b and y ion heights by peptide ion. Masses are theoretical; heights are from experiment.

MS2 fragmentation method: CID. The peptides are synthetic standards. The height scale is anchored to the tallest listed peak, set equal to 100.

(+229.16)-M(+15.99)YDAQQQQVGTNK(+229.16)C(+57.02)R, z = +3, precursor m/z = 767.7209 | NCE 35
> 823.933 100 "y12(2+)";
> 655.296 14 "b3";
> 962.978 14 "y14(2+)";
> 964.520 14 "y6";
> 1063.588 7 "y7"

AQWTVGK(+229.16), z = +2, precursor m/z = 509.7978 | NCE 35
> 433.297 100 "y2";
> 586.298 37 "b5";
> 532.366 15 "y3";
> 633.413 14 "y4";
> 819.493 14 "y5";
> 487.230 13 "b4";
> 376.276 12 "y1";
> 410.250 11 "y5(2+)";
> 386.182 8 "b3";
> 200.103 5 "b2";
> 643.320 5 "b6";
> 474.279 3 "y6(2+)"

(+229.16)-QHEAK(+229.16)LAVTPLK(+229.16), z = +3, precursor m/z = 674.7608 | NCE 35
> 618.877 100 "b7(2+)";
> 586.413 76 "y3";
> 718.935 67 "b9(2+)";
> 668.411 62 "b8(2+)";
> 583.358 38 "b6(2+)";
> 687.460 38 "y4";
> 526.816 24 "b5(2+)";
> 699.976 24 "y9(2+)";
> 624.330 19 "b3";
> 786.529 19 "y5";
> 376.276 14 "y1";
> 664.458 14 "y8(2+)";
> 764.497 14 "y10(2+)";
> 833.027 14 "y11(2+)";
> 857.566 14 "y6";
> 358.229 10 "b1";
> 495.288 5 "b2";
> 695.367 5 "b4";
> 824.003 5 "b11(2+)";
> 970.650 5 "y7"

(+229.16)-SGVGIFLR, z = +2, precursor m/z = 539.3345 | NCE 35
> 790.466 100 "b6";
> 643.398 95 "b5";
> 530.314 69 "b4";
> 903.550 48 "b7";
> 761.467 26 "y7";
> 175.119 23 "y1";
> 605.377 21 "y5";
> 473.292 19 "b3";
> 317.202 11 "b1";
> 374.224 9 "b2";
> 435.271 7 "y3";
> 704.445 6 "y6";
> 288.203 4 "y2";
> 548.355 4 "y4"